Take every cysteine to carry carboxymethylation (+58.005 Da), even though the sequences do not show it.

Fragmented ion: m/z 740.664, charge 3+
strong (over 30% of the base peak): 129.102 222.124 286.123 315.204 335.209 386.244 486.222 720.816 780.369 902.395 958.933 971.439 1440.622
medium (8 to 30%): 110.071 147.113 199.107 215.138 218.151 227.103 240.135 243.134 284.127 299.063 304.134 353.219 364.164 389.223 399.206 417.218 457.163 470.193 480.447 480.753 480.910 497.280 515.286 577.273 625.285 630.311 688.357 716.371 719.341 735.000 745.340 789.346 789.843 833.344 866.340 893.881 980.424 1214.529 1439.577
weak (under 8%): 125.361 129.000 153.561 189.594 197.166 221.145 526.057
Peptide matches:
* [Formyl]-M[Oxidation]KLPEHPEGGEPEDDEAPAK: 85%
Modifications: formylation on the N-terminus and oxidation on M1 | Formula: C93H142N24O37S | Calculated mass: 2218.9688 Da | Cleavages seen: 13 of 19 | Protein: Cell growth-regulating nucleolar protein (LYAR, Q9NX58) | Position in protein: 287-306 | Species: Homo sapiens | Measured neutral mass: 2218.970 Da | Residues whose order the peaks leave open: M1-K2, P4-E5, P7-E8, G9-E11, P12-E13
Identified fragments: 110.07 [imm(H)] | 129.10 [y1-H2O] | 147.11 [y1] | 199.11 [int(PE-CO)] | 218.15 [y2] | 227.10 [int(PE)] | 240.14 [b2-CH4SO] | 284.13 [int(PEG)] | 286.12 [b2-H2O] | 304.13 [b2] | 315.20 [y3] | 353.22 [b3-CH4SO] | 364.16 [y7-H2O++] | 386.24 [y4] | 389.22 [a3] | 399.21 [b3-H2O] | 417.22 [b3] | 457.16 [int(PEDD)] | 470.19 [int(PEGGE)] | 486.22 [y9++] | 497.28 [y5-H2O] | 515.29 [y5] | 625.29 [b11++] | 630.31 [y6] | 720.82 [y14++] | 735.00 [precursor-NH3+++] | 745.34 [y7] | 780.37 [b6] | 789.35 [y15++] | 789.84 [y15++ iso1] | 893.88 [y17-NH3++] | 902.40 [y17++] | 958.93 [y18++] | 971.44 [y9] | 1214.53 [y12] | 1440.62 [y14]

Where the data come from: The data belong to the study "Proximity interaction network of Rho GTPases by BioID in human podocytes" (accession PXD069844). The origin of the sample is Homo sapiens. Sample conditions: material: immortalized podocytes, streptavidin pulldown; treatment: BioID bait Cdc42; genotype: wild type. Proteins were digested with trypsin. Mass spectrometer: Orbitrap Fusion.